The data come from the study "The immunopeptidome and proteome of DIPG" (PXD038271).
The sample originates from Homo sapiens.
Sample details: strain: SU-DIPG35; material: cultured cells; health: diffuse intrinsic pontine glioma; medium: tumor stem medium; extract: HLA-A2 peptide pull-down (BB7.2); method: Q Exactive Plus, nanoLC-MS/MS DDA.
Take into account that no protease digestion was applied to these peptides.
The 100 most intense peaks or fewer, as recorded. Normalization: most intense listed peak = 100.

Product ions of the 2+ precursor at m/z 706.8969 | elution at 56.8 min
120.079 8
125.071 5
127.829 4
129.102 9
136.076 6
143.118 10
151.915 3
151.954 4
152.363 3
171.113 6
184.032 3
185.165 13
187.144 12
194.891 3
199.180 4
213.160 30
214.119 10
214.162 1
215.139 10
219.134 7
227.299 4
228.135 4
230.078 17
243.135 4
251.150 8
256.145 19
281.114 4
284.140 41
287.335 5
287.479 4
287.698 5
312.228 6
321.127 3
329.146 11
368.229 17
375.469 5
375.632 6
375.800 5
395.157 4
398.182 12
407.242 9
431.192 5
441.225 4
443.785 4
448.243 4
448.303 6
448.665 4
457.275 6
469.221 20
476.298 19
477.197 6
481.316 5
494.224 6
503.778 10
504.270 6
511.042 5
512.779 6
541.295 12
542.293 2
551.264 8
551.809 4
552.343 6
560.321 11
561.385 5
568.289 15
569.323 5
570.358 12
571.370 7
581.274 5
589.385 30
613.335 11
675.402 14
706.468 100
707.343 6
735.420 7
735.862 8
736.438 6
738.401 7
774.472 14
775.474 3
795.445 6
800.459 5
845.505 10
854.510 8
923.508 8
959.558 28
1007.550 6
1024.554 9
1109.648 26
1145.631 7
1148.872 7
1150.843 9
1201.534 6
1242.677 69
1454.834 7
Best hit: AVPWNAVKVQTLS (confidence 99%)
Modifications: none; Chemical formula: C65H105N17O18; Calculated mass: 1411.7823 Da; Error: -2.2 ppm; Matched intensity: 26%; Backbone bonds with an ion: 8 of 12; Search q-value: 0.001; From protein: Cell cycle and apoptosis regulator protein 2 (CCAR2, Q8N163); Protein positions: 105-117; Species: Homo sapiens; Residues the ladder does not order: A1-V2, K8-V9, Q10-T11, L12-S13
Marked peaks:
143.118  a_2
171.113  b_2
219.134  y_2
398.182  internal-PWN
448.243  y_4
457.275  internal-KVQT
469.221  internal-PWNA
551.264  b_5-NH3
568.289  b_5
613.335  y_11-NH3++
675.402  y_6
738.401  b_7
774.472  y_7
775.474  y_7 M+1
845.505  y_8
959.558  y_9
1145.631  y_10
1242.677  y_11